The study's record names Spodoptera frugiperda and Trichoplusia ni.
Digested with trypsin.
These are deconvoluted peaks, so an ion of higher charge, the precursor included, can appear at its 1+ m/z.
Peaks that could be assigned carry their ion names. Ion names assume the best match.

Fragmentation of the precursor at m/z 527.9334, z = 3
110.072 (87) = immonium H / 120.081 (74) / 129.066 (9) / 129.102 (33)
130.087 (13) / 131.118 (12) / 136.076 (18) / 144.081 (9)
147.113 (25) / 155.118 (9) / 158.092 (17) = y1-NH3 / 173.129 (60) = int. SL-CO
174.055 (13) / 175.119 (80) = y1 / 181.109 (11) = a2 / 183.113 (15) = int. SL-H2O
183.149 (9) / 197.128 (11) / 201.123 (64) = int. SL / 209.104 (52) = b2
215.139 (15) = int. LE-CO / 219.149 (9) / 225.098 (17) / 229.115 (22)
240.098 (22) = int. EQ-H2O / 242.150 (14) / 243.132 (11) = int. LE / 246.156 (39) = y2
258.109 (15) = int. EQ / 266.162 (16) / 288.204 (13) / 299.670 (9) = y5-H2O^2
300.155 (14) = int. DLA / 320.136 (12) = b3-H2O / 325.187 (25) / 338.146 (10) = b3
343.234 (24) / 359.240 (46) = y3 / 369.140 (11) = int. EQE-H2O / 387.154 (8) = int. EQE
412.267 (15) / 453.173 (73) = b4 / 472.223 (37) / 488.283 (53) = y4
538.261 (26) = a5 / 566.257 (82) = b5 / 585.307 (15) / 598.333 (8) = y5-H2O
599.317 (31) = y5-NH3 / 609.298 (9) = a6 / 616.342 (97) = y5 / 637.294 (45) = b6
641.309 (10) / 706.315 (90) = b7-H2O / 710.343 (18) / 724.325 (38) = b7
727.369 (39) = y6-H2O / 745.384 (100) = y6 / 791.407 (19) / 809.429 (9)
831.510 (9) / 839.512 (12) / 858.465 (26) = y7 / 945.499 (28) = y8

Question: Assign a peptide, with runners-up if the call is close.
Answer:
* HAEDLASLEQELAR: 99%

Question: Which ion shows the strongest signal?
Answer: The ion y6 accounts for m/z 745.384: the last 6 residues (EQELAR), charge 1+.

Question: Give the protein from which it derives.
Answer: Lamin-C (LOC118270530, A0A2H1V9Y5, Spodoptera frugiperda), residues 359 to 372; number of other genes with the same peptide: 2.